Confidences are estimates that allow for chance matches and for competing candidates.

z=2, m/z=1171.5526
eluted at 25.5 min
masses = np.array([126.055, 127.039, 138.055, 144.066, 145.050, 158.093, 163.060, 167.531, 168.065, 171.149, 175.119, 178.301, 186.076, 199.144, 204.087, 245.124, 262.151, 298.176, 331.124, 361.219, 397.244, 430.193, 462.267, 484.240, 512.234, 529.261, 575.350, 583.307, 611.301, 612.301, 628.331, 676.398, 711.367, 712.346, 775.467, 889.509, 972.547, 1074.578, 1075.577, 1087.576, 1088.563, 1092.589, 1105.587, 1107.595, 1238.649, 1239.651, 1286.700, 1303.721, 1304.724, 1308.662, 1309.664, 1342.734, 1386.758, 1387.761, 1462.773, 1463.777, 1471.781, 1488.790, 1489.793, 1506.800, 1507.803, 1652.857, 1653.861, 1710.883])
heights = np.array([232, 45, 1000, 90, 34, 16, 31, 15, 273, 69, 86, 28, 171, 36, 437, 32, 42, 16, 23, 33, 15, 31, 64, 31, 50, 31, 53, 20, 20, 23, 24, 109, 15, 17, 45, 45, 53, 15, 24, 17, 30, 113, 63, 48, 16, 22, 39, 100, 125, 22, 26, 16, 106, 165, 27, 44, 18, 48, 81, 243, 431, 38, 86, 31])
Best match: VVTDN(+1038.38)VTLTVSR (highly likely)
PTMs: an N-glycan of composition HexNAc2Hex3Fuc1 on N5
Elemental formula: C95H164N18O49
Monoisotopic mass: 2341.0895 Da
Share of listed intensity explained: 72%
Protein match: Basement membrane-specific heparan sulfate proteoglycan core protein (O3P69_003490, A0AAW0UMJ9)
Position in protein: 1097-1108
Protein's organism: Scylla paramamosain
Annotation: oxonium HexNAc fragment = 138.055, oxonium HexNAc fragment = 144.066, y1-NH3 = 158.093, oxonium HexNAc-2H2O = 168.065, a2 = 171.149, y1 = 175.119, oxonium HexNAc-H2O = 186.076, b2 = 199.144, oxonium HexNAc = 204.087, y2-NH3 = 245.124, y2 = 262.151, internal TDN = 331.124, y3 = 361.219, internal VTDN = 430.193, y4 = 462.267, b5-NH3 = 512.234, b5 = 529.261, y5 = 575.350, b6-NH3 = 611.301, b6 = 628.331, y6 = 676.398, b7-H2O = 711.367, b7-NH3 = 712.346, y7 = 775.467, y8 = 889.509, y10-H2O = 1087.576, y10-NH3 = 1088.563, y10 = 1105.587, Y0 = 1303.721, Y0 13C = 1304.724, Y1 = 1506.800, Y1 13C = 1507.803, Y1+Fuc = 1652.857

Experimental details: Sample from Scylla paramamosain. Protein cleavage by trypsin. Spectra were recorded on Orbitrap Fusion Lumos using HCD fragmentation.